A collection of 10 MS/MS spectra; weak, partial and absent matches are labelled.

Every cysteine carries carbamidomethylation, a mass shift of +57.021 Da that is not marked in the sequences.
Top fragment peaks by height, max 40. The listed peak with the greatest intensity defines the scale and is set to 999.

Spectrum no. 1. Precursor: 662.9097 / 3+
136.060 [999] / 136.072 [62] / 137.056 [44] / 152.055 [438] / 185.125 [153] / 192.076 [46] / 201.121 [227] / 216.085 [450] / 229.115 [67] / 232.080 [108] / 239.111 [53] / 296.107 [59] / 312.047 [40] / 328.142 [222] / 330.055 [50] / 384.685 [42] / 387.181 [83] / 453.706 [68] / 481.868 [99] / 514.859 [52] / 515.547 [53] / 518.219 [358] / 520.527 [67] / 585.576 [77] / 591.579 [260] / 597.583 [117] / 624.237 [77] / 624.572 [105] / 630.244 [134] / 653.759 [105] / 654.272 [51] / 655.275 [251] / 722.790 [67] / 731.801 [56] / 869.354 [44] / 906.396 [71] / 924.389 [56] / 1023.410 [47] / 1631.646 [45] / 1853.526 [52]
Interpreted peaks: nothing assigned
Candidate sequences: no confident match

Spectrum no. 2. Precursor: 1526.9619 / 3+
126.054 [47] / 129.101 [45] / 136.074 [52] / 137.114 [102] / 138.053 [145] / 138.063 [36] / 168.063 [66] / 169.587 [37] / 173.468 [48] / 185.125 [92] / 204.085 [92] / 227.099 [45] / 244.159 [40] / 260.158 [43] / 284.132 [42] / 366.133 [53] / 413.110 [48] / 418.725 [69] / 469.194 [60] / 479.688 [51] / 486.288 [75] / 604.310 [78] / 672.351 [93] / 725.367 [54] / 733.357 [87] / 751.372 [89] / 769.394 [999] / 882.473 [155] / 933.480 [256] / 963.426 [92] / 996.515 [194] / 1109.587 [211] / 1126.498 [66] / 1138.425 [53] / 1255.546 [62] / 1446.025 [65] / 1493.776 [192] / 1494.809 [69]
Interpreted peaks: nothing assigned
Candidate sequences: none found

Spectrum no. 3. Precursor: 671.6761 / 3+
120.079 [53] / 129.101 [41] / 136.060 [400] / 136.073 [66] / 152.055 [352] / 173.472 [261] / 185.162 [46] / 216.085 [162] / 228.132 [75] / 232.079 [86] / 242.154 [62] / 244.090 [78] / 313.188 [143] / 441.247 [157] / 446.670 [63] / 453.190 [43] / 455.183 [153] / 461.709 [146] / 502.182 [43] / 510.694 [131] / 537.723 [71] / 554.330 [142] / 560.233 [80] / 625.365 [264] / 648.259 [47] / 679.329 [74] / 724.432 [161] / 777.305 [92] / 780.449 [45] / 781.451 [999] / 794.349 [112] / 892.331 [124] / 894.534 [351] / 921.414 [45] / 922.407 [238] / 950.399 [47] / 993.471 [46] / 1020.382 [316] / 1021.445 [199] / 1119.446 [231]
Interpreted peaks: y2 242.154; y3 313.188; y4 441.247; y5 554.330; y6 625.365; y7 724.432; y8 781.451; y9 894.534; b5 648.259; b6 777.305; b7 892.331; b7(2+) 446.670; b8 1020.382; b8(2+) 510.694; b9 1119.446; b9(2+) 560.233; b6-H3PO4 679.329; b7-H3PO4 794.349; b8-H3PO4 922.407; b8-H3PO4(2+) 461.709; b8-NH3(2+) 502.182; b17-NH3(2+) 921.414; internal QV 228.132; internal DQ 244.090
Candidate sequences:
1. SNS[+79.9663]R[+10.0083]LEDQVIGVALQASK[+8.0142], low, 55%
2. S[+79.9663]NSR[+10.0083]LEDQVIGVALQASK[+8.0142], low, 40%
The site of the modification is ambiguous.

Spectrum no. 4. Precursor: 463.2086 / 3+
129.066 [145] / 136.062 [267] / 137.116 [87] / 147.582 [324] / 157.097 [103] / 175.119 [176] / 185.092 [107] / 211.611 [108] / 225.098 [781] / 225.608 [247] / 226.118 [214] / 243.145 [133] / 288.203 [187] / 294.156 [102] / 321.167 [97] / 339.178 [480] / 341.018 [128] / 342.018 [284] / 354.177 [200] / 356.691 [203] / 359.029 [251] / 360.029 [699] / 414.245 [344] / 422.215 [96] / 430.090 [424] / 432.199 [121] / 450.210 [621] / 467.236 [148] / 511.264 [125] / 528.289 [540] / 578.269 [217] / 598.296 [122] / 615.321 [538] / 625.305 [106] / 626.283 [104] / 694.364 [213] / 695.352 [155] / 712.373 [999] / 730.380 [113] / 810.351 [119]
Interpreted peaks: y1 175.119; y2 288.203; y7 810.351; b2 225.098; b4 450.210; b4(2+) 225.608; b5 578.269; y4-H3PO4 414.245; y5-H3PO4 528.289; y6-H3PO4 615.321; y7-H3PO4 712.373; y7-H3PO4(2+) 356.691; b4-H2O 432.199; a3 294.156; a4 422.215; internal SP-CO 157.097; internal SP 185.092; internal PQ 226.118; internal PQQ 354.177
Candidate sequences:
1. HSPQQPSNGS[+79.9663]LR, high, 98%

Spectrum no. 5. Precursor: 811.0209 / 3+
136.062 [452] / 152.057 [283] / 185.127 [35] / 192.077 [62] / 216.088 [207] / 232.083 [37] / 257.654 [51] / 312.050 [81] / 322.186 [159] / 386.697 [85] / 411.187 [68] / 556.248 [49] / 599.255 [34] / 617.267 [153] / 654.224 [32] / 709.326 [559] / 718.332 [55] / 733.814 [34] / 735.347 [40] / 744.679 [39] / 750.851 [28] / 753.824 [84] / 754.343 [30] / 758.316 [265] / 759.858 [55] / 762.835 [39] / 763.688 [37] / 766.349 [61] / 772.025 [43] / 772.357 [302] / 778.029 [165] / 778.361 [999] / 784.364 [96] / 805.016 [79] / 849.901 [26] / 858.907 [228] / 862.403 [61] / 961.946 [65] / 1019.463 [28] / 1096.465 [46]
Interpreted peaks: nothing assigned
Candidate sequences: unassigned

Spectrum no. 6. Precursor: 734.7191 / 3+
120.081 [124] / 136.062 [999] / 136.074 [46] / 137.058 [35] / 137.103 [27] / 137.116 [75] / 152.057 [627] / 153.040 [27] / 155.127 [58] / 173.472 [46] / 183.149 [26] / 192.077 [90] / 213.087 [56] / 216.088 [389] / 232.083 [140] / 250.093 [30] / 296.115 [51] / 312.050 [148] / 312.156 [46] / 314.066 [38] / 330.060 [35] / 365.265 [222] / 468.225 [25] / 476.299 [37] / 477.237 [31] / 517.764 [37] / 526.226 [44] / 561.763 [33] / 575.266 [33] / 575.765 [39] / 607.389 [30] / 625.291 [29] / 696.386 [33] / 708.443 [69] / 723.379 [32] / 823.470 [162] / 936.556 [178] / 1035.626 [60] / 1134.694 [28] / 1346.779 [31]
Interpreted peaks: y1 155.127; y3 365.265; y5 607.389; y6 708.443; y7 823.470; y8 936.556; y9 1035.626; y10 1134.694; y12 1346.779; y1-H2O 137.116; y4-H2O 476.299; b8-H2O(2+) 468.225; b9-NH3(2+) 526.226; b10-H2O(2+) 575.266; b10-NH3(2+) 575.765; b11-NH3(2+) 625.291; internal PDV 312.156
Candidate sequences:
1. QSSVK[+8.0142]HT[+79.9663]PDVVLDTLEPLK[+8.0142], very low, 35%
2. QSS[+79.9663]VK[+8.0142]HTPDVVLDTLEPLK[+8.0142], very low, 30%
3. QS[+79.9663]SVK[+8.0142]HTPDVVLDTLEPLK[+8.0142], very low, 30%
The site of the modification is ambiguous.

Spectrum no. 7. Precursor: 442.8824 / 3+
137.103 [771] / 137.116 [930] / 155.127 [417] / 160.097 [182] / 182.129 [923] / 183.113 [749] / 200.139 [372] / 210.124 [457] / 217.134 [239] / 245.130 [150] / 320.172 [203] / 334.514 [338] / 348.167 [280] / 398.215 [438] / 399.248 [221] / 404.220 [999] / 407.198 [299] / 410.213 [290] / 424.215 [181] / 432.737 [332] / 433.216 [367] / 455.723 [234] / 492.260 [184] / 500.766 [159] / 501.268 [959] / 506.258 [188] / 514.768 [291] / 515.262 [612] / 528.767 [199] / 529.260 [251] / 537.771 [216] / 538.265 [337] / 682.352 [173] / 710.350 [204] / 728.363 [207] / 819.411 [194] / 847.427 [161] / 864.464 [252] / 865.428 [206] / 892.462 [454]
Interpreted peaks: y1 155.127; y3 399.248; y6(2+) 398.215; y1-H2O 137.116; y7-H3PO4 864.464; y7-H3PO4(2+) 432.737; y8-H3PO4(2+) 501.268; b2-H2O 210.124; b3-NH3 348.167; b9-H3PO4(2+) 537.771; a2 200.139; prec-H3PO4(3+) 410.213
Candidate sequences:
1. QVHS[+79.9663]TER[+10.0083]PFK[+8.0142], medium, 75%
2. QVHST[+79.9663]ER[+10.0083]PFK[+8.0142], very low, 20%
The site of the modification is ambiguous.

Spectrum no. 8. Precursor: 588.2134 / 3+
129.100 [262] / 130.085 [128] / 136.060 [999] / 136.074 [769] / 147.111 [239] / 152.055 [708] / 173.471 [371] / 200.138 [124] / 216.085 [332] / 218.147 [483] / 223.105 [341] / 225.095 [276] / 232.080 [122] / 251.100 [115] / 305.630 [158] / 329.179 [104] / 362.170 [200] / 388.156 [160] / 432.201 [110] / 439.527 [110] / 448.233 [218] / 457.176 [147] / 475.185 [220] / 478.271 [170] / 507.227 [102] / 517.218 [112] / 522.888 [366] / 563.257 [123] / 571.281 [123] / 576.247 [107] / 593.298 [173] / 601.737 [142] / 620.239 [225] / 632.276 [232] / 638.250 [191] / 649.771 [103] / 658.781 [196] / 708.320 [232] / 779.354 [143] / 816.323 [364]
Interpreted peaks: y1 147.111; y2 218.147; y4 448.233; y5 563.257; b2 251.100; b3 388.156; b4 475.185; b5 638.250; y1-H2O 129.100; y1-NH3 130.085; y2-H2O 200.138; y3-H2O 329.179; y6-H3PO4 632.276; b4-H2O 457.176; b5-H2O 620.239; a2 223.105; imm. Y 136.074
Candidate sequences:
1. YSHSYLS[+79.9663]DS[+79.9663]DTEAK, fairly high, 95%

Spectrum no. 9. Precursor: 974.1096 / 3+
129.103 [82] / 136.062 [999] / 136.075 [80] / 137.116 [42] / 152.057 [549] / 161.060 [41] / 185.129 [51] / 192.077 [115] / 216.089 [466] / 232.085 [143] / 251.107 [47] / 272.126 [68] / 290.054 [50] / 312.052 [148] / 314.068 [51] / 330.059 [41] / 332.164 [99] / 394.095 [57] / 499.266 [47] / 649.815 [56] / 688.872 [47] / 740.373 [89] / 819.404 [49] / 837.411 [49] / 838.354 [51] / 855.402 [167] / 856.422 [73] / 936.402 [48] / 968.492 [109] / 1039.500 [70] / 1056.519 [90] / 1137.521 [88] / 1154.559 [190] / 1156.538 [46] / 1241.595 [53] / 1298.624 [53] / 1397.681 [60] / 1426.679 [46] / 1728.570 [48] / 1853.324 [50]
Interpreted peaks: nothing assigned
Candidate sequences: no reliable match

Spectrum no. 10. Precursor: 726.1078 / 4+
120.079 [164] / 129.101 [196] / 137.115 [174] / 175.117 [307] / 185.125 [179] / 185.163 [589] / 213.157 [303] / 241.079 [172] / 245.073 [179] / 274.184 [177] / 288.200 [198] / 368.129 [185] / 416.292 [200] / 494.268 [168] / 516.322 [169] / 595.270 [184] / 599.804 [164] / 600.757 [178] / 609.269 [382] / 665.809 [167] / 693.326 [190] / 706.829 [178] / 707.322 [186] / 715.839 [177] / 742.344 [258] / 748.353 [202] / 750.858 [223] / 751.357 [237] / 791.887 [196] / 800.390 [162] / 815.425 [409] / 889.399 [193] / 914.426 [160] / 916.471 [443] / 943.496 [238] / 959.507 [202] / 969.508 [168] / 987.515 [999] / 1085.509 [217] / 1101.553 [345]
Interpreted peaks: nothing assigned
Candidate sequences: unknown

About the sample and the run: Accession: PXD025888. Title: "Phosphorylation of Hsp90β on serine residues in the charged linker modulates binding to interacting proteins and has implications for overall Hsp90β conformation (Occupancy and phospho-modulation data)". Species: Homo sapiens. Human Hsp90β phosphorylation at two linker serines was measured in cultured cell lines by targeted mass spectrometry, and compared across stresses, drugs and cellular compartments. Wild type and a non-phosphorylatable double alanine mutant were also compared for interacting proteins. MS/MS acquired on Orbitrap Fusion.